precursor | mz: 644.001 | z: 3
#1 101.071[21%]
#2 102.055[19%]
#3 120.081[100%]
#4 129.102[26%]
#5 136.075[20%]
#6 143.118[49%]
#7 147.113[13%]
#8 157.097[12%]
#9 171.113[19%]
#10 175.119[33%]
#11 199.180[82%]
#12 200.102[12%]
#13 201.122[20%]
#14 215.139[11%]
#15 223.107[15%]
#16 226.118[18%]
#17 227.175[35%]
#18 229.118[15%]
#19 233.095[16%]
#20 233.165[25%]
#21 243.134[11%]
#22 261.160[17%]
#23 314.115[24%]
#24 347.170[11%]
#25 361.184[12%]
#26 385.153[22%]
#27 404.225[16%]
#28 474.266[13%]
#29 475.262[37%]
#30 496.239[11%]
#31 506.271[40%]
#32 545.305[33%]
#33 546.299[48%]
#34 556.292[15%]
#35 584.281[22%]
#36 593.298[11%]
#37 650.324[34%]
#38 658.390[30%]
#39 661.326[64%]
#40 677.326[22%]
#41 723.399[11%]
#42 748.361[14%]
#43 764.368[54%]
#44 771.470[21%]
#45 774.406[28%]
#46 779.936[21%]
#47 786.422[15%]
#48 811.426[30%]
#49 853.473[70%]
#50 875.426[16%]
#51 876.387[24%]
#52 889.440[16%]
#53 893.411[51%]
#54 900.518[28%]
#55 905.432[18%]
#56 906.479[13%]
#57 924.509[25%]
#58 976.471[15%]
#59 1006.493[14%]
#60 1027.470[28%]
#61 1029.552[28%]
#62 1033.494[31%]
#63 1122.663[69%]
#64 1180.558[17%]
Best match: GIGQGGVIELIENGSPAYR (confidence 0.90)
Modifications: none
Formula: C84H136N24O28
Theoretical neutral mass: 1928.9956 Da
Intensity explained: 26%
Bonds covered: 9 of 18
Precursor neutral mass: 1928.981 Da
Residues whose order the peaks leave open: G1-I2, G3-E9, P16-Y18
Ions assigned: 764.368: y7, 893.411: y8, 143.118: a2, 506.271: y4, 650.324: y6, 175.119: y1, 811.426: b9, 924.509: b10, 876.387: y8-NH3, 101.071: imm(Q), 136.075: imm(Y), 102.055: imm(E), 171.113: b2, 1006.493: y9, 593.298: y5
Probably mixed in: EMAAFAQFGSDLDAATQR/3 at m/z 643.63, with 404.225: y3, 475.262: y4, 546.299: y5, 661.326: y6, 774.406: y7, 889.440: y8, 976.471: y9, 1033.494: y10, 1180.558: y11

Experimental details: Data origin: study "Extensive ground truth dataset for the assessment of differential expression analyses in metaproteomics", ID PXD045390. The sample was digested using trypsin. Instrument = Orbitrap Exploris 480; fragmentation = HCD.